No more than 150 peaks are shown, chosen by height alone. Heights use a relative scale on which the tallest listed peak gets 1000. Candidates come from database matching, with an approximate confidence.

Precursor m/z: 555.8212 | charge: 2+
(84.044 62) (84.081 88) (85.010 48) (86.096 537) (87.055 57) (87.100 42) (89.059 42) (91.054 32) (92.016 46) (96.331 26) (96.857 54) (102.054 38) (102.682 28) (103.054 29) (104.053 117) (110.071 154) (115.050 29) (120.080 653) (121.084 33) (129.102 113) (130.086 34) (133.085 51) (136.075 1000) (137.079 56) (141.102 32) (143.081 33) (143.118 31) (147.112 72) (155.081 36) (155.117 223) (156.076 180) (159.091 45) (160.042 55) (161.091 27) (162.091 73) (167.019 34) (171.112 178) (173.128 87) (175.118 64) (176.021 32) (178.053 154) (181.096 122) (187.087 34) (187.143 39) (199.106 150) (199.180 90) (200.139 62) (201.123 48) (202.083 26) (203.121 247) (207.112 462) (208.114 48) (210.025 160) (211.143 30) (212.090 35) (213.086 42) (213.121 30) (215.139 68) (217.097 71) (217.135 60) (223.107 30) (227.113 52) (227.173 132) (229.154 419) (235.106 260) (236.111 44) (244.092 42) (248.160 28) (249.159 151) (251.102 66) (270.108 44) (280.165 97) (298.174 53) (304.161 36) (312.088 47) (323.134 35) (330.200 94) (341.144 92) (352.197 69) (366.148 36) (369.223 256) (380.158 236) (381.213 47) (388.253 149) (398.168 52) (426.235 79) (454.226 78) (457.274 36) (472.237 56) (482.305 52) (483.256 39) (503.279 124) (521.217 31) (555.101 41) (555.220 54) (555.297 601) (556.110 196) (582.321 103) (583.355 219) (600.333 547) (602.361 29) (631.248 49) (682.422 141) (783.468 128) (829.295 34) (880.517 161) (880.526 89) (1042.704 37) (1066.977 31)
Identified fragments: 86.096 -> imm(L/I) | 369.223 -> y3 | 203.121 -> a2 | 583.355 -> y5 | 682.422 -> y6 | 783.468 -> y7 | 104.053 -> imm(M) | 880.526 -> y8 | 352.197 -> y3-NH3 | 175.118 -> y1 | 482.305 -> y4 | 87.100 -> imm(L/I) iso1
Candidates:
- VMPTVTLPPR (0.95)
Mods: none | Chemical formula: C50H87N13O13S | Mass error: +1.0 ppm | Intensity explained: 16% | Cleavages seen: 7 of 9 | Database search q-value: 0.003 | From protein: Unconventional myosin-VIIa (Myo7a, P97479) | Position in protein: 1669-1678 | Taxon: Mus musculus | Observed mass: 1109.628 Da | Termini: one end was not made by the enzyme | Order taken from the database: V1-M2

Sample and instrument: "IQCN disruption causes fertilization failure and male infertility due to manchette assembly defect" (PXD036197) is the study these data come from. The sample analysed here came from Mus musculus. Experimental condition: strain: C57BL/6J; material: testis; time: 8 weeks of age; extract: calmodulin immunoprecipitation eluate. Enzyme used for proteolysis: trypsin. Data acquired on Q Exactive HF. Fragments with a clear isotope pattern were recalculated as singly charged ions.